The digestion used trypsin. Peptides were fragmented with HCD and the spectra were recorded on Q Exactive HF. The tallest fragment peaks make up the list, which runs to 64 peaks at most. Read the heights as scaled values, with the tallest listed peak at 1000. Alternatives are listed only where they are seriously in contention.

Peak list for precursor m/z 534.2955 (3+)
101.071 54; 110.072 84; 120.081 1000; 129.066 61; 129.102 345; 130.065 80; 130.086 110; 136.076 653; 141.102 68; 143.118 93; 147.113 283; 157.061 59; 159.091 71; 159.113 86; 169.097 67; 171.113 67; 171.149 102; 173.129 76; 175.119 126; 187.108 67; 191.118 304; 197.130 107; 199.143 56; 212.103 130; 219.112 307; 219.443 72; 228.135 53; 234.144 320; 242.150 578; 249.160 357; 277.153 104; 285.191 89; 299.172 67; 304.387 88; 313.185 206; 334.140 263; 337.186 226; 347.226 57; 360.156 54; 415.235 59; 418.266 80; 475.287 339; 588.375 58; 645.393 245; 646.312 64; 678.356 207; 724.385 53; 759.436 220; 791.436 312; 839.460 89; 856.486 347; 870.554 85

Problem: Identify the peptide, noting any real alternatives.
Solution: {"GIQFAEVPNGLGALSK": "confident, 99%"}

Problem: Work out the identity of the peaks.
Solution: immonium Q at 101.071 | immonium F at 120.081 | y1-H2O at 129.102 | y1-NH3 at 130.086 | a2 at 143.118 | y1 at 147.113 | b2 at 171.113 | internal GLG at 228.135 | y2 at 234.144 | internal LGA at 242.150 | b3 at 299.172 | y3 at 347.226 | y4 at 418.266 | y5 at 475.287 | y6 at 588.375 | y7 at 645.393 | y8 at 759.436 | y9-NH3 at 839.460 | y9 at 856.486